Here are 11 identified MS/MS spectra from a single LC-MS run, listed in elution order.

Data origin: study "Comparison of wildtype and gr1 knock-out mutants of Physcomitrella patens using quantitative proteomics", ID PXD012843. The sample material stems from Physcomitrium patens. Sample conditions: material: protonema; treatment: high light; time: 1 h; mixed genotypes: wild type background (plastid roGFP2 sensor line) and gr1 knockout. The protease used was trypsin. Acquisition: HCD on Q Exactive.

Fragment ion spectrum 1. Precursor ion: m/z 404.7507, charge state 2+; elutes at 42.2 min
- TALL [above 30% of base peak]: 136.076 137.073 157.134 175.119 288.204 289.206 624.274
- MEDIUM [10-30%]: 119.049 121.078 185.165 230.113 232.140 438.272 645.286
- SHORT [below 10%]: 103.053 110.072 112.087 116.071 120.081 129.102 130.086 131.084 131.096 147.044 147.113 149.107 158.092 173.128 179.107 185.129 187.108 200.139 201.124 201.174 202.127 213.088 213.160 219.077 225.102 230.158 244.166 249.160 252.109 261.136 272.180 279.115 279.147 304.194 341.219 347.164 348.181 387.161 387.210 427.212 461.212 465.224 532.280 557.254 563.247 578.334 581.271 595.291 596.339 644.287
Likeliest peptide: VIGTPPPK
Conf.: 90%
PTMs: none; Elemental formula: C38H65N9O10; Residues the ladder does not order: V1-I2, G3-T4
Assignments: 147.11 = y1; 244.17 = y2; 341.22 = y3; 438.27 = y4; 596.34 = y6; 213.16 = b2; 129.10 = y1-H2O; 130.09 = y1-NH3; 578.33 = y6-H2O; 185.17 = a2

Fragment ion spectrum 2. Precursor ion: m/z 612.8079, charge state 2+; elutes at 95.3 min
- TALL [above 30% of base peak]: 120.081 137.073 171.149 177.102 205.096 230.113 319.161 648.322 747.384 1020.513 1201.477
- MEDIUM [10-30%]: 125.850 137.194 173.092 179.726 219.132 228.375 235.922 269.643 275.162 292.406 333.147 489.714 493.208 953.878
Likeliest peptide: GFSSVVVTEDGK
Conf.: 90%
PTMs: none; Elemental formula: C53H85N13O20; Residues the ladder does not order: G1-F2, S3-V5, V7-E9, D10-K12
Assignments: 319.16 = y3; 648.32 = y6; 747.38 = y7; 1020.51 = y10; 205.10 = b2; 177.10 = a2; 120.08 = immonium F

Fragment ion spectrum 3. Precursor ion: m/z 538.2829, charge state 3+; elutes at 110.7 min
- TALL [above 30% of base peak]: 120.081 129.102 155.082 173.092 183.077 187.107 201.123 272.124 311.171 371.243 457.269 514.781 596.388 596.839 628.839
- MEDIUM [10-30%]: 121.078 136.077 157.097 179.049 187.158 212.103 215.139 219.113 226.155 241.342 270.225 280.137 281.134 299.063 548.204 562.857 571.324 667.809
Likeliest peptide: EAGVDIDGM[+15.9949]IPKPVR
Conf.: 90%
PTMs: oxidation on M9; Elemental formula: C69H117N19O23S; Residues the ladder does not order: E1-V4, G8-I10, P11-K12, P13-R15
Assignments: 371.24 = y3; 596.39 = y5; 457.27 = y8(2+); 514.78 = y9(2+); 571.32 = y10(2+); 628.84 = y11(2+); 596.84 = y11-CH4SO(2+); 183.08 = b2-H2O; 173.09 = a2; 272.12 = int GVD

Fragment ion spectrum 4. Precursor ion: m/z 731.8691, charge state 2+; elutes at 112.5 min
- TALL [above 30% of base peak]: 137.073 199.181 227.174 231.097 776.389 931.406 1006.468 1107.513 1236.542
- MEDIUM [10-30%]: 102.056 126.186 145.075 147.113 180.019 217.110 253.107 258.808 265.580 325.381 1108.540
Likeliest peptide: LLETTEEELTER
Conf.: 90%
PTMs: none; Elemental formula: C61H103N15O26; Residues the ladder does not order: T5-R12
Assignments: 1006.47 = y8; 1107.51 = y9; 1236.54 = y10; 227.17 = b2; 199.18 = a2; 231.10 = int ET; 102.06 = immonium E

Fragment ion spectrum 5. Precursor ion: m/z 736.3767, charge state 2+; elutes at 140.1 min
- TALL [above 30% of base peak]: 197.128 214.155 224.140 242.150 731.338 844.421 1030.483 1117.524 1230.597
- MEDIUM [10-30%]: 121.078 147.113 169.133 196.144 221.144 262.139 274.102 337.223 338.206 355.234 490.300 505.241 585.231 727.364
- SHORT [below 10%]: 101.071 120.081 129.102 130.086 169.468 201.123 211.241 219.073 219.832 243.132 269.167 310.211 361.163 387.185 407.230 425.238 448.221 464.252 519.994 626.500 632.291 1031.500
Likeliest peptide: QLISGELPEGWDK
Conf.: 99%
PTMs: none; Elemental formula: C66H102N16O22; Residues the ladder does not order: Q1-L2, G5-E6, P8-E9
Assignments: 147.11 = y1; 262.14 = y2; 448.22 = y3; 505.24 = y4; 731.34 = y6; 844.42 = y7; 1030.48 = y9; 1117.52 = y10; 1230.60 = y11; 242.15 = b2; 355.23 = b3; 129.10 = y1-H2O; 130.09 = y1-NH3; 224.14 = b2-H2O; 337.22 = b3-H2O; 338.21 = b3-NH3; 425.24 = b4-NH3; 101.07 = a1; 214.16 = a2; 727.36 = p-H2O(2+); 201.12 = int IS; 243.13 = int EL; 274.10 = int SGE; 387.19 = int ISGE; 585.23 = int PEGWD

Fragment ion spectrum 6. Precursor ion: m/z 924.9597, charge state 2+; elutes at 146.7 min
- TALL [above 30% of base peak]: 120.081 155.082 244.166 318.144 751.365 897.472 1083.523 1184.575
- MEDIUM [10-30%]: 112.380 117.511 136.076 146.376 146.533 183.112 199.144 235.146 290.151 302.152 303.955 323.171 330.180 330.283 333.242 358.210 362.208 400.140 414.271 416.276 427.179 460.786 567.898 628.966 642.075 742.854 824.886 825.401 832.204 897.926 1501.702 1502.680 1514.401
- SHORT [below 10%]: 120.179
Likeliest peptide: VTFPGYTGEPDDVLNPK
Conf.: 90%
PTMs: none; Elemental formula: C84H125N19O28; Residues the ladder does not order: V1-T2, P4-Y6, G8-E9, P10-L14, P16-K17
Assignments: 244.17 = y2; 358.21 = y3; 897.47 = y8; 1083.52 = y10; 1184.58 = y11; 1501.70 = y14; 751.37 = y14(2+); 824.89 = y15(2+); 742.85 = y14-NH3(2+); 183.11 = b2-H2O; 330.18 = b3-H2O; 155.08 = int PG; 318.14 = int PGY; 427.18 = int PDDV; 120.08 = immonium F; 136.08 = immonium Y

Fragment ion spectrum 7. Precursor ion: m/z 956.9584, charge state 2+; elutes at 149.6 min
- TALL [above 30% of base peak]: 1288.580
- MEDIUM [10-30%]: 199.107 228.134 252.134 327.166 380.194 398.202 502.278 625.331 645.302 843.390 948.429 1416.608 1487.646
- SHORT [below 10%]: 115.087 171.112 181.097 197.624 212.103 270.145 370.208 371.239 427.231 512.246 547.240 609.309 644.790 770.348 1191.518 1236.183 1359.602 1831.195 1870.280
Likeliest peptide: INPTAGAPGWAMEDMPVR
Conf.: 90%
PTMs: none; Elemental formula: C83H129N23O25S2; Residues the ladder does not order: I1-N2, P3-G6, G9-W10, A11-D14, P16-R18
Assignments: 371.24 = y3; 502.28 = y4; 948.43 = y8; 1191.52 = y10; 1288.58 = y11; 644.79 = y11(2+); 1359.60 = y12; 843.39 = y16(2+); 228.13 = b2; 625.33 = b7; 171.11 = int PT-CO; 181.10 = int PT-H2O; 199.11 = int PT; 212.10 = int NP; 252.13 = int PTA-H2O; 270.15 = int PTA; 327.17 = int PTAG; 398.20 = int PTAGA

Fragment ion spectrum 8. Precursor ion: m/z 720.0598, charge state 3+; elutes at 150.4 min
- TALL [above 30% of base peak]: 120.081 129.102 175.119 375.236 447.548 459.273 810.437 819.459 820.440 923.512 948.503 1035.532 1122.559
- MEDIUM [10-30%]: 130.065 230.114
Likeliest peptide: AAVKPVDEILSSEETTILSR
Conf.: 90%
PTMs: none; Elemental formula: C93H160N24O34; Residues the ladder does not order: A1-E8, E14-I17, L18-S19
Assignments: 175.12 = y1; 375.24 = y3; 819.46 = y7; 948.50 = y8; 1035.53 = y9; 1122.56 = y10; 810.44 = b8; 923.51 = b9

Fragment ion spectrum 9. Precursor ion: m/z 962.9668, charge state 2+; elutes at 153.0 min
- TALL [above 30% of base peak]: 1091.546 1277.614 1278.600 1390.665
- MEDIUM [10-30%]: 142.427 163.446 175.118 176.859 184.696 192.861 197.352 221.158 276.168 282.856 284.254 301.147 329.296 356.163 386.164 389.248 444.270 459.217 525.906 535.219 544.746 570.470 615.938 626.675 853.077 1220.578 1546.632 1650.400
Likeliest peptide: SSTQMIGESC[+57.0215]INDLLTR
Conf.: 90%
PTMs: carbamidomethylation on C10; Elemental formula: C77H133N23O30S2; Residues the ladder does not order: S1-M5, S9-L14
Assignments: 175.12 = y1; 276.17 = y2; 389.25 = y3; 1091.55 = y9; 1220.58 = y10; 1277.61 = y11; 535.22 = b5; 386.16 = b4-H2O

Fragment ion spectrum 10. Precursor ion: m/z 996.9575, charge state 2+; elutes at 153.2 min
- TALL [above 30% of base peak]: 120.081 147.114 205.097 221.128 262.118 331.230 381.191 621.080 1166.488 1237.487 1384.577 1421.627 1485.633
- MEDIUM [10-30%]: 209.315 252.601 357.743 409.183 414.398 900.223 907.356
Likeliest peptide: GFGFVTFADENSM[+15.9949]NEAIK
Conf.: 90%
PTMs: oxidation on M13; Elemental formula: C88H129N21O30S; Residues the ladder does not order: G1-F2, F7-A8, D9-E15, A16-I17
Assignments: 147.11 = y1; 331.23 = y3; 1166.49 = y10; 1384.58 = y12; 1485.63 = y13; 205.10 = b2; 262.12 = b3; 409.18 = b4; 381.19 = a4; 120.08 = immonium F

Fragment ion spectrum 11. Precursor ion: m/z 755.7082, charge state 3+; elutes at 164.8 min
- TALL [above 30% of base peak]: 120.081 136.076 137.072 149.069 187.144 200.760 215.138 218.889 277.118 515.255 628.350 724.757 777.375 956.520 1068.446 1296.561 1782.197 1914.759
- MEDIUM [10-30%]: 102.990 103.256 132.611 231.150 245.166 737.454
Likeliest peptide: FEEVDGIDYAAVTVQLPGGER
Conf.: 90%
PTMs: none; Elemental formula: C100H153N25O35; Residues the ladder does not order: F1-E2, E3-Y9, A10-V12, T13-Q15, P17-R21
Assignments: 515.26 = y5; 628.35 = y6; 956.52 = y9; 277.12 = b2; 1068.45 = b9; 120.08 = immonium F; 136.08 = immonium Y